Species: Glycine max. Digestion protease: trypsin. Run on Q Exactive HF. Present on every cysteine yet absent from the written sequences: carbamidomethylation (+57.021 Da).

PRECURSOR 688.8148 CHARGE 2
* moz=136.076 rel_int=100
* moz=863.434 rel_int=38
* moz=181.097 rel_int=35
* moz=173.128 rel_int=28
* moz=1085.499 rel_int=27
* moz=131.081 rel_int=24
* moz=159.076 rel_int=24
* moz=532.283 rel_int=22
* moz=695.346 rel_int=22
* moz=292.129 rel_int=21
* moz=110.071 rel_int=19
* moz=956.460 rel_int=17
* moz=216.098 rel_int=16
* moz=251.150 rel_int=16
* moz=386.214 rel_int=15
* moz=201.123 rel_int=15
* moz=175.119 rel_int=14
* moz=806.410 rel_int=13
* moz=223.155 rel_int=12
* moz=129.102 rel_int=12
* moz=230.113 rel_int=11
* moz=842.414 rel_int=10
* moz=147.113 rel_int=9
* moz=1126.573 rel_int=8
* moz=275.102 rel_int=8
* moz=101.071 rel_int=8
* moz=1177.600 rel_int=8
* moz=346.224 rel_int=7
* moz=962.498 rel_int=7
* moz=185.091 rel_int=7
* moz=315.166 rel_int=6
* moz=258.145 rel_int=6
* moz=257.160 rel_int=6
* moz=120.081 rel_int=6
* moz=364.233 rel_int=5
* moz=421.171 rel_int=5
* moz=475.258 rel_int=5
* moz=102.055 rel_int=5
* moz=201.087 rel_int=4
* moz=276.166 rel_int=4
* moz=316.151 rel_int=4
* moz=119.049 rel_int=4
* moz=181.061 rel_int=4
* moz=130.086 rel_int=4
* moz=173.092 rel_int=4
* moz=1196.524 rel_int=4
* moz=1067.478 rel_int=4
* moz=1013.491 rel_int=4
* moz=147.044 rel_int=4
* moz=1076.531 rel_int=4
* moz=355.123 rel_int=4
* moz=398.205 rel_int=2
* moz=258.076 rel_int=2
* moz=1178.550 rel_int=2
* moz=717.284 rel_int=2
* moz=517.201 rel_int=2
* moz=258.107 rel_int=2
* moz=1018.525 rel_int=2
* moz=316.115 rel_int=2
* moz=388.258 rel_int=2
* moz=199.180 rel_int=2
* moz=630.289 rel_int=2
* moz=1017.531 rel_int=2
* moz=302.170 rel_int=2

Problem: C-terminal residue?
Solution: R = arginine.

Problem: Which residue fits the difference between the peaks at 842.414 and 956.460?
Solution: That is a gap of 114.046, so it matches asparagine (N) (residue mass 114.043).

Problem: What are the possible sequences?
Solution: YQENFYGAQTR (99%)

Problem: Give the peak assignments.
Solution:
mz,ion
101.071,immonium Q
102.055,immonium E
120.081,immonium F
136.076,immonium Y
175.119,y1
230.113,int QT
258.107,int QE
275.102,b2-NH3
276.166,y2
292.129,b2
386.214,y3-H2O
421.171,b3
475.258,y4
517.201,b4-H2O
532.283,y5
695.346,y6
842.414,y7
956.460,y8
1085.499,y9
1196.524,y10-NH3
Likely interfering peptide: TVTNVGPANSVYR, charge 2, m/z 689.36; its peaks: b2 201.123, b3 302.170, y7 806.410, y8 863.434, y9 962.498, y11 1177.600